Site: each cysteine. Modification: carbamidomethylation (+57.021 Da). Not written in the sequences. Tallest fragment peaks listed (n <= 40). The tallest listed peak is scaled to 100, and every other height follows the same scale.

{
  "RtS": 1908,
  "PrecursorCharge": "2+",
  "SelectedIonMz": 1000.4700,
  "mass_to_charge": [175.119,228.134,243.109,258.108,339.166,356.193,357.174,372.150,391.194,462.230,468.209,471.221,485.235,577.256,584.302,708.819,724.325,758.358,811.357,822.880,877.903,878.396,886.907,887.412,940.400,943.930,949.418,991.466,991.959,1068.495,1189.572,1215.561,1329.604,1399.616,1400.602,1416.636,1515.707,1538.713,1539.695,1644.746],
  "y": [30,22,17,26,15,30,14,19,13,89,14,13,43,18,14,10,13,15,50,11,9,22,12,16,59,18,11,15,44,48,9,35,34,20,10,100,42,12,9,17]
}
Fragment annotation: 175.119 y1 +R, 391.194 y3 +SE, 462.230 y4 +A, 577.256 y5 +D, 724.325 y6 +F, 811.357 y7 +S, 940.400 y8 +E, 1068.495 y9 +K, 1215.561 y10 +F, 1329.604 y11 +N, 1416.636 y12 +S, 708.819 y12^2, 1515.707 y13 +V, 758.358 y13^2, 1644.746 y14 +E, 822.880 y14^2, 886.907 y15^2 +Q, 943.930 y16^2 +N, 228.134 b2 +LN, 356.193 b3 +Q, 485.235 b4 +E, 584.302 b5 +V, 1538.713 b13, 1399.616 y12-NH3, 877.903 y15-H2O^2, 878.396 y15-NH3^2, 339.166 b3-NH3, 468.209 b4-NH3, 991.466 precursor-H2O^2, 991.959 precursor-NH3^2, 243.109 int NQ, 258.108 int QE, 357.174 int QEV, 372.150 int NQE, 471.221 int NQEV, 887.412 y15^2 13C
Leading candidate: LNQEVSNFKESFDASER, secure, 99%
Precursor mass error: -1.4 ppm
Explained intensity: 96%
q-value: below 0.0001
From protein: Gamma giardin (QR46_3560, A0A132NQX6)
Organism: Giardia duodenalis

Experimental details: organism=Giardia duodenalis assemblage B. Sample conditions: strain: WBC6; material: trophozoites; genotype: wild type (untransfected); medium: modified TYI-S-33. The proteins were cleaved with trypsin. Instrument: Q Exactive HF; fragmentation: HCD.